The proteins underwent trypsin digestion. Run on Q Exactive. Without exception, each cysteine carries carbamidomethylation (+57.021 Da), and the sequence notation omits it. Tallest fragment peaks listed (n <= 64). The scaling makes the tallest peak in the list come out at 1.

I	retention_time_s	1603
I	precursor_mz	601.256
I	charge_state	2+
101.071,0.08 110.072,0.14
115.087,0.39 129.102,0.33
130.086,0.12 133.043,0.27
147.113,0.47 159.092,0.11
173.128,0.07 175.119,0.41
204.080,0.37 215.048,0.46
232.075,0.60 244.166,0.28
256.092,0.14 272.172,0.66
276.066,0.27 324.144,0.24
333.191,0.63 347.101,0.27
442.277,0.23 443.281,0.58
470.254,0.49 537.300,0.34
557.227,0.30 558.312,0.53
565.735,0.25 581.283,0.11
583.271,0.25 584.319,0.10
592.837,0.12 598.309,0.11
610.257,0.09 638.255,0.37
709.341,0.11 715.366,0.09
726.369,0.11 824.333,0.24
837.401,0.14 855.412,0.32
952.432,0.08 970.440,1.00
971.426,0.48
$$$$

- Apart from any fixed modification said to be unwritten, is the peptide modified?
  Negative.

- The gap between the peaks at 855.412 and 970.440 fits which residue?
  Taking the difference yields 115.028, in agreement with aspartate (D), residue mass 115.027.

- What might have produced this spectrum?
  1. ACDEQQHWK, 99%

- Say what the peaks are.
  y1 at 147.113, y2 at 333.191, y3 at 470.254, y4 at 598.309, y5 at 726.369, y6 at 855.412, y7 at 970.440, y8++ at 565.735, b2 at 232.075, b3 at 347.101, y1-H2O at 129.102, y1-NH3 at 130.086, y4-NH3 at 581.283, y5-NH3 at 709.341, y6-H2O at 837.401, y7-H2O at 952.432, y8-NH3++ at 557.227, a2 at 204.080, CD internal at 276.066, HW internal at 324.144, imm Q at 101.071, imm H at 110.072, imm C(cam) at 133.043, imm W at 159.092

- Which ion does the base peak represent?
  The signal at m/z 970.440 corresponds to y7, namely the last 7 residues (DEQQHWK), charge 1+.

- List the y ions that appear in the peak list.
  y1, y2, y3, y4, y5, y6, y7 and y8.

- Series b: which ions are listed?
  b2 and b3.

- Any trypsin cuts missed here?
  No.